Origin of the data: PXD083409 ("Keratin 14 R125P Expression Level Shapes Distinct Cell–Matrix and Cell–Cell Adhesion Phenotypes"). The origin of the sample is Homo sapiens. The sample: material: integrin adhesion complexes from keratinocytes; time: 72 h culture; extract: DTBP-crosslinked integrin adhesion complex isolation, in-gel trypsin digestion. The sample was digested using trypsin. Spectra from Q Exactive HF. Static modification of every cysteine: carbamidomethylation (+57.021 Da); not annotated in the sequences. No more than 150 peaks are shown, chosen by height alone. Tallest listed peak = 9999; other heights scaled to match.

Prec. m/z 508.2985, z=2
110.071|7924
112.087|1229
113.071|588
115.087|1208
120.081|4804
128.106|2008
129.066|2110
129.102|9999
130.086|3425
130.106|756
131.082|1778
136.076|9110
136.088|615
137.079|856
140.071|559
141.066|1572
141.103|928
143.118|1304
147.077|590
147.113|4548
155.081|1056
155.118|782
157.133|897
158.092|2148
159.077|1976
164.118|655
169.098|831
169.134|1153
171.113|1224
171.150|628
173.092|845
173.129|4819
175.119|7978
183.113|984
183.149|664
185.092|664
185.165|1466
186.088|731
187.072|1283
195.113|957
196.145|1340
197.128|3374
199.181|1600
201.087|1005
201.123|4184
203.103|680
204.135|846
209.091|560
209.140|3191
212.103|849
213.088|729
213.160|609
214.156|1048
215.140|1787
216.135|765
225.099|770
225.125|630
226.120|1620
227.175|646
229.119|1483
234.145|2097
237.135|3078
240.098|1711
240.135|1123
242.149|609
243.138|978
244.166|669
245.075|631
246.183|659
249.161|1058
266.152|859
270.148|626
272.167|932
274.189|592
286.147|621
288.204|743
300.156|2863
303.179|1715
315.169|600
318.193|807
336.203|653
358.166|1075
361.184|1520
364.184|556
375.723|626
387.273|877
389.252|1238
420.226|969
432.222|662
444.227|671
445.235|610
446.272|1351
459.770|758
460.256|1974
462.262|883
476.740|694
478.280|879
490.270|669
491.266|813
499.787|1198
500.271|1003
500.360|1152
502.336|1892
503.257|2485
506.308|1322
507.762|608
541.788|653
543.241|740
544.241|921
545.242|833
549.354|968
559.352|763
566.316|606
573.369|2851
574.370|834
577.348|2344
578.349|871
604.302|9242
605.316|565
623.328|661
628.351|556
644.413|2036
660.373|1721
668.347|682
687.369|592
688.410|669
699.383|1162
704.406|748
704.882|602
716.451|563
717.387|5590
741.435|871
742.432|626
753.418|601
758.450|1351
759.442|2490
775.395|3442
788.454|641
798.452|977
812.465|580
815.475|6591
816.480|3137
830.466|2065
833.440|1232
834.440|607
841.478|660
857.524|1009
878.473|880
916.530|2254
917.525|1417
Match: VTGNAALTLR
Certainty: 0.99
Also possible: none
Mods: none
Elemental formula: C43H78N14O14
Cleavages seen: 9 of 9
Protein match: A disintegrin and metalloproteinase with thrombospondin motifs 15 (ADAMTS15, Q8TE58)
Species: Homo sapiens
Precursor neutral mass: 1014.582 Da
Order not shown by the fragments: none
Labelled peaks: 175.12: y1 | 815.48: y8 | 173.13: a2 | 201.12: b2 | 816.48: y8 isotope | 573.37: y5 | 916.53: y9 | 158.09: y1-NH3 | 644.41: y6 | 502.34: y4 | 758.45: y7 | 389.25: y3 | 112.09: imm. R-NH3 | 499.79: precursor-NH3++ | 240.14: b3-H2O | 183.11: b2-H2O | 798.45: y8-NH3 | 741.44: y7-NH3 | 574.37: y5 isotope | 288.20: y2 | 841.48: b9 | 742.43: y7-NH3 isotope